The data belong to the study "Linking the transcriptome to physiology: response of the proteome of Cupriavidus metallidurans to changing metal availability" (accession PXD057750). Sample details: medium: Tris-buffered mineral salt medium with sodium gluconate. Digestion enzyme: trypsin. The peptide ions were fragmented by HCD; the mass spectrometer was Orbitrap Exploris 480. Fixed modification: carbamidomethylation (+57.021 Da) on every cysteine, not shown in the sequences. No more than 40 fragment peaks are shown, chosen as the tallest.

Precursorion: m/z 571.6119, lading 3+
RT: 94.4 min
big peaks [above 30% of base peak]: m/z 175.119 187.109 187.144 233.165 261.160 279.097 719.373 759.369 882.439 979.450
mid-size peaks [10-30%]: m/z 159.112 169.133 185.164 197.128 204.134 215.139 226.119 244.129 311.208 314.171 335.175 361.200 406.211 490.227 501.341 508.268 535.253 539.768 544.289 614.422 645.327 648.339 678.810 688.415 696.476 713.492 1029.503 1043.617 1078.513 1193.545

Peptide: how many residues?
14 residues in total.

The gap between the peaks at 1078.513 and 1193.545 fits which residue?
A residue mass of 115.027, that of aspartate (D), matches the observed gap of 115.032.

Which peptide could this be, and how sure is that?
- AATLYDVGYNHFWR: 99%

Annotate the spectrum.
175.119 y1 | 226.119 b3-H2O | 244.129 b3 | 361.200 y2 | 490.227 y7++ | 508.268 y3 | 539.768 y8++ | 645.327 y4 | 678.810 y10++ | 759.369 y5 | 979.450 y7 | 1078.513 y8 | 1193.545 y9

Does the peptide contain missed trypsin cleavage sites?
No missed sites.

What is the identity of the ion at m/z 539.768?
Identity of m/z 539.768: y8++ - the last 8 residues (VGYNHFWR), charge 2+.

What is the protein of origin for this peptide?
Pyruvate dehydrogenase E1 component (aceE, Q1LP44), residues 120 to 133.